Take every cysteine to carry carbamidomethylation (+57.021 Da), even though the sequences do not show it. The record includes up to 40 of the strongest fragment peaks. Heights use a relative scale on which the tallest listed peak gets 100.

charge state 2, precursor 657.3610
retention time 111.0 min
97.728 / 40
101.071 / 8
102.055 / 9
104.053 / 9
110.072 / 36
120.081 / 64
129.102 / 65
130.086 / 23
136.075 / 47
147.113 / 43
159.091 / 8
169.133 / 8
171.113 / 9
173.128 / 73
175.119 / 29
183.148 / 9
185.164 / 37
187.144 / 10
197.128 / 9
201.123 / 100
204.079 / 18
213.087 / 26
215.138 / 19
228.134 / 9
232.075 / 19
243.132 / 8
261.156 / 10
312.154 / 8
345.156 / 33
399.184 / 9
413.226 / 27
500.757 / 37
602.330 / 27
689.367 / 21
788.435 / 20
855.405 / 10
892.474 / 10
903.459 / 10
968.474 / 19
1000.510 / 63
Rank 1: SLLPDVSPIMNK
Confidence: high
Next best: none
PTMs: none; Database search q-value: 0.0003; Species: Mus musculus; Order taken from the database: S1-L2, P8-M10
Fragment annotation: 104.053 -> imm(M), 129.102 -> y1-H2O, 130.086 -> y1-NH3, 147.113 -> y1, 173.128 -> a2, 201.123 -> b2, 213.087 -> int PD, 261.156 -> y2, 312.154 -> int PDV, 399.184 -> int PDVS, 500.757 -> y9 2+, 602.330 -> y5, 689.367 -> y6, 788.435 -> y7, 903.459 -> y8, 1000.510 -> y9

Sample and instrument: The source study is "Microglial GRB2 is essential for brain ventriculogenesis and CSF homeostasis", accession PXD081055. The analysed material came from Mus musculus. Protease: trypsin. Instrument: Q Exactive Plus, HCD.